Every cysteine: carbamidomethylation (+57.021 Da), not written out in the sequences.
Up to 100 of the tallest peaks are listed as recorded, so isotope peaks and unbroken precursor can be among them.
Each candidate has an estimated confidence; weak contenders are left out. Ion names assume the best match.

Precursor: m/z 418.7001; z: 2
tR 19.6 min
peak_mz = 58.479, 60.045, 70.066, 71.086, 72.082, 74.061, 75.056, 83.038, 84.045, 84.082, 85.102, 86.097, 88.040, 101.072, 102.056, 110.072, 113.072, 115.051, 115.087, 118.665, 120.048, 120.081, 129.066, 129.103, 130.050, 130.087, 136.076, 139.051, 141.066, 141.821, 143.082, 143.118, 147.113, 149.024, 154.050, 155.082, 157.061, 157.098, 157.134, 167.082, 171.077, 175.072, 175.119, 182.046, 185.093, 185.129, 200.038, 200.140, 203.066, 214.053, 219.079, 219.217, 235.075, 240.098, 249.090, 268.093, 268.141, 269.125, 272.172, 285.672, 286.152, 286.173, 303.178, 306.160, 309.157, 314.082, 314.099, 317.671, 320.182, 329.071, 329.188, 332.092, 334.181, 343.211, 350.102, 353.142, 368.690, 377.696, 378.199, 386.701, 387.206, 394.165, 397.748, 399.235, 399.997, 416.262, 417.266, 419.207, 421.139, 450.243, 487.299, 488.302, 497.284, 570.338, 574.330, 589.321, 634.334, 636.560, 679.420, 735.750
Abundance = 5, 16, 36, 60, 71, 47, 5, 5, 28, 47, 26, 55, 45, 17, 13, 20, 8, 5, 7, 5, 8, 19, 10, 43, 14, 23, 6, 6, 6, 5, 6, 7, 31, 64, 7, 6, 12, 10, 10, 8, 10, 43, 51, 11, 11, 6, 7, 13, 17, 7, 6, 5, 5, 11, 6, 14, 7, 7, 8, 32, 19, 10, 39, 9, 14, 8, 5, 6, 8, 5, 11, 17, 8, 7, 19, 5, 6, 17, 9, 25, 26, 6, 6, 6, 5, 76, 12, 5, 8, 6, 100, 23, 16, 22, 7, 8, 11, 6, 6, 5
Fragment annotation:
| m/z | ion |
|---|---|
| 60.045 | immonium S |
| 84.045 | immonium Q-NH3 |
| 86.097 | immonium L/I |
| 88.040 | a1 |
| 101.072 | immonium Q |
| 175.072 | a2 |
| 175.119 | y1 |
| 203.066 | b2 |
| 285.672 | y5-CH4SO(2+) |
| 286.152 | y2-NH3 |
| 286.173 | y5-CH4SO(2+) isotope |
| 303.178 | y2 |
| 309.157 | y5-NH3(2+) |
| 317.671 | y5(2+) |
| 332.092 | b3-H2O |
| 350.102 | b3 |
| 386.701 | precursor-CH4SO(2+) |
| 399.235 | y3-NH3 |
| 416.262 | y3 |
| 417.266 | y3 isotope |
| 421.139 | b4 |
| 487.299 | y4 |
| 488.302 | y4 isotope |
| 570.338 | y5-CH4SO |
| 634.334 | y5 |
Peptide matches:
1. DSM[Oxidation]ALQR	98%
Mods: oxidation on M3
Elemental formula: C32H57N11O13S
Calculated mass: 835.3858 Da
Precursor error: -0.2 ppm
Intensity explained: 42%
Cleavages seen: 5 of 6
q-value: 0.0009

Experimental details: Organism: Sparus aurata. The sample: material: liver; trial: net handling; time: 45 days. The proteins underwent trypsin digestion. The instrument in this experiment was Q Exactive.